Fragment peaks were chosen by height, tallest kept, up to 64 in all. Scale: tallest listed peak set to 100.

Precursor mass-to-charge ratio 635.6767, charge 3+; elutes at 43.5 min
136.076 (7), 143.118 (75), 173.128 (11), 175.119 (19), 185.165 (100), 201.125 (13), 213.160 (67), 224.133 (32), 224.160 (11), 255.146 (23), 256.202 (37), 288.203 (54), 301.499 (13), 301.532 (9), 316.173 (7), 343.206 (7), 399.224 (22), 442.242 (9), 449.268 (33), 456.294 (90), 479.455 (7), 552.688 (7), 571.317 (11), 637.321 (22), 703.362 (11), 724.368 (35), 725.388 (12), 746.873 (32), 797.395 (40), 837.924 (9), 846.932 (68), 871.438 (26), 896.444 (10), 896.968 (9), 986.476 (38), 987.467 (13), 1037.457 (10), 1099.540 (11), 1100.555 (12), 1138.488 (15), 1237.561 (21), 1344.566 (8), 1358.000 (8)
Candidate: LVVTSYETDRGIDLAPR 99%
PTMs: none
Molecular formula: C83H137N23O28
Backbone bonds with an ion: 9 of 16
Order taken from the database: L1-V2, Y6-D9, R10-I12, A15-P16
Matched peaks: imm(Y) 136.08, internal-VT-CO 173.13, y1 175.12, a2 185.17, internal-VT 201.13, b2 213.16, y2-NH3 255.15, y3 343.21, internal-GIDL 399.22, internal-DRGI 442.24, y8++ 449.27, y4 456.29, y5 571.32, y12++ 703.36, y13++ 746.87, y14++ 797.40, y15-H2O++ 837.92, y15++ 846.93

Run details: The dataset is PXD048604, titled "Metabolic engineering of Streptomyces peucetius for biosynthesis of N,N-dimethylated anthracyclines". The biological material was derived from Streptomyces peucetius subsp. caesius. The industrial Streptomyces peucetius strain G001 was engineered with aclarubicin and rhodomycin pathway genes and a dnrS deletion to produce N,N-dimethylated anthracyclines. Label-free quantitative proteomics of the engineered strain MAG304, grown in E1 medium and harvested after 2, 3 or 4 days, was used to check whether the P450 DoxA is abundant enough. Protease for the digest: trypsin. Tandem mass spectra were obtained on Q Exactive HF by means of HCD fragmentation.